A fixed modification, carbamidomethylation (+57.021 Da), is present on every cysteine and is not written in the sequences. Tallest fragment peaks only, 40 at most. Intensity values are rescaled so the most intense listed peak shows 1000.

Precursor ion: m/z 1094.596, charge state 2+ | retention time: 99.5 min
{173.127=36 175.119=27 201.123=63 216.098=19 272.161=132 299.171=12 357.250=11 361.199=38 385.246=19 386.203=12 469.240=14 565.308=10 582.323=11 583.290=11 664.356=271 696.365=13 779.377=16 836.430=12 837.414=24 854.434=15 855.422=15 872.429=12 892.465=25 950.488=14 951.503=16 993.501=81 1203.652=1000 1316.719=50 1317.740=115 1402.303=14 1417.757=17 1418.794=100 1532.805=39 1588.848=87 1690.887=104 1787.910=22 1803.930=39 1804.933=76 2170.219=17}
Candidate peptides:
- SIALNTGNTIPITLDGFVWR | 99%
Stretches of unproven order: S1-I2, N5-T6, G7-T9, P11-I12, G16-V18
Fragment ions:
173.13: a2
175.12: y1
201.12: b2
216.10: internal NT
272.16: b3
299.17: internal ALN
357.25: a4
361.20: y2
385.25: b4
386.20: internal LNTG
582.32: b6-H2O
664.36: y5
779.38: y6
854.43: b9-H2O
855.42: b9-NH3
892.47: y7
950.49: y17-NH3 2+
993.50: y8
1203.65: y10
1316.72: y11
1588.85: y14
1803.93: y16
1804.93: y16 isotope

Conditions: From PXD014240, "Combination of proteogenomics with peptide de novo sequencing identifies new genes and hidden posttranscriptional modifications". Species sampled: Sordaria macrospora. Sample details: strain: R19027 (wild type); genotype: wild type; genome: PRJNA391581; material: mycelium; time: 7 days; medium: BMM liquid medium; method: trypsin digestion, pH 8. The enzyme used for digestion was trypsin.